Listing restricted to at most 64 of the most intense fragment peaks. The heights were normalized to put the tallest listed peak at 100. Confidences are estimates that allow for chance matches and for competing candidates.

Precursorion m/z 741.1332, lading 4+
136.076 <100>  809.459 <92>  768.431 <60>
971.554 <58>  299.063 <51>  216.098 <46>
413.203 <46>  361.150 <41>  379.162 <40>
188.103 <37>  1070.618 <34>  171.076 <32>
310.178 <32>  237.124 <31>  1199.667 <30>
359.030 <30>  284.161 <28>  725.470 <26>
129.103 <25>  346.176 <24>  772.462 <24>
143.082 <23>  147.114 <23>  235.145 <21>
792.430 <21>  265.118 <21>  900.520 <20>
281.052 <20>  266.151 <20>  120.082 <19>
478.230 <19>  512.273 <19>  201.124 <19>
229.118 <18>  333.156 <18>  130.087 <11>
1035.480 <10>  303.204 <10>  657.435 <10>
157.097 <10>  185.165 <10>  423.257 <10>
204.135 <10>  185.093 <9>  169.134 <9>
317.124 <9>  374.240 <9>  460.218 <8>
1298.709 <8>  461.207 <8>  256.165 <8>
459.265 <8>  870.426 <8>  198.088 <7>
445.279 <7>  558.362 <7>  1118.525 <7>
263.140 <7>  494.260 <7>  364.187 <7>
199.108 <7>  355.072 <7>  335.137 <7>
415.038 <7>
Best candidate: [+42.0106]-RYGVMDTTTAQGRSPVEVAQDVLAAVGK
Reliability: 0.90
Modified residues: acetylation on the N-terminus; Precursor error: +0.4 ppm; Bonds covered: 12 of 27; Organism: Homo sapiens; Neutral mass: 2960.504 Da; Order not fixed by the main ion series: R1-V16
Identified fragments: 136.076 = immonium Y, 971.554 = y10+, 413.203 = int SPVE, 1070.618 = y11+, 1199.667 = y12+, 284.161 = int SPV, 129.103 = y1-H2O+, 772.462 = y8+, 147.114 = y1+, 900.520 = y9+, 266.151 = int SPV-H2O, 130.087 = y1-NH3+, 303.204 = y3+, 657.435 = y7+, 204.135 = y2+, 374.240 = y4+, 256.165 = int LAA, 445.279 = y5+, 558.362 = y6+

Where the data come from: The sample was prepared from Homo sapiens. Note that fragmentation was by HCD.